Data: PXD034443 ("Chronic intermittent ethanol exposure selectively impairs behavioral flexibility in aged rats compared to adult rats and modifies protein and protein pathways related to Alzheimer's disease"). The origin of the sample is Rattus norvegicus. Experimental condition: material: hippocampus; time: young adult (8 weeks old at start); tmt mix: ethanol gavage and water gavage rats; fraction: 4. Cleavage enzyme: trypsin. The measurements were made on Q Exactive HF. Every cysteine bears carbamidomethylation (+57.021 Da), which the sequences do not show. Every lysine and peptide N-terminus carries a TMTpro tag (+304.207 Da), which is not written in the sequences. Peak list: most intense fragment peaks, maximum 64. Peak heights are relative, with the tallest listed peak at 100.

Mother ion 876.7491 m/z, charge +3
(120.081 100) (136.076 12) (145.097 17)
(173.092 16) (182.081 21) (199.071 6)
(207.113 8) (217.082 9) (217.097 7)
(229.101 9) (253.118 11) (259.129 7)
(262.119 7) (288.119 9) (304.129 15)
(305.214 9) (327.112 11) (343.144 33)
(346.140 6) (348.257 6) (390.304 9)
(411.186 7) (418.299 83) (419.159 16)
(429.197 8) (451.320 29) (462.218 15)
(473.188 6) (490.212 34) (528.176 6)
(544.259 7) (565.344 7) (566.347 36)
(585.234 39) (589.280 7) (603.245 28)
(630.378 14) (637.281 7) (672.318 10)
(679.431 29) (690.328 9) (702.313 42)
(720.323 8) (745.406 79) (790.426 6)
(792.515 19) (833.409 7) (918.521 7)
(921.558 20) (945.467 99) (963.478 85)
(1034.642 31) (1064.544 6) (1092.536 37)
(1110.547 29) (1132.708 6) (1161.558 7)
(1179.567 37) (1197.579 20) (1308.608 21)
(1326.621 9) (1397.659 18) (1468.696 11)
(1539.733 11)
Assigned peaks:
- 182.08: y1 +Y
- 253.12: y2 +A
- 418.30: b1 +I
- 630.38: b3 +PD
- 745.41: b4 +D
- 963.48: b6 +MS
- 1110.55: b7 +F
- 1197.58: b8 +S
- 1326.62: b9 +E
- 1397.66: b10 +A
- 1468.70: b11 +A
- 1539.73: b12 +A
- 945.47: b6-H2O
- 1092.54: b7-H2O
- 1179.57: b8-H2O
- 1308.61: b9-H2O
- 390.30: a1
- 145.10: internal TA-CO
- 173.09: internal TA
- 199.07: internal SE-H2O
- 217.08: internal SE
- 229.10: internal PM
- 262.12: internal NF
- 288.12: internal SEA
- 343.14: internal PMN
- 490.21: internal FPMN
- 589.28: internal PMNFV
- 690.33: internal PMNFVT
- 120.08: imm(F)
- 136.08: imm(Y)
- 305.21: tag ion
Peptide: IPDDMSFSEAAAFPMNFVTAY, very high, 99%
Molecular formula: C114[13C]7H175N23[15N]2O36S2
Theoretical neutral mass: 2627.2249 Da
Explained intensity: 65%
Cleavages seen: 12 of 20
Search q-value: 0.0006
Protein: Vesicle amine transport 1-like (Vat1l, M0R3N4)
Protein positions: 147-167
Termini: one end was not made by the enzyme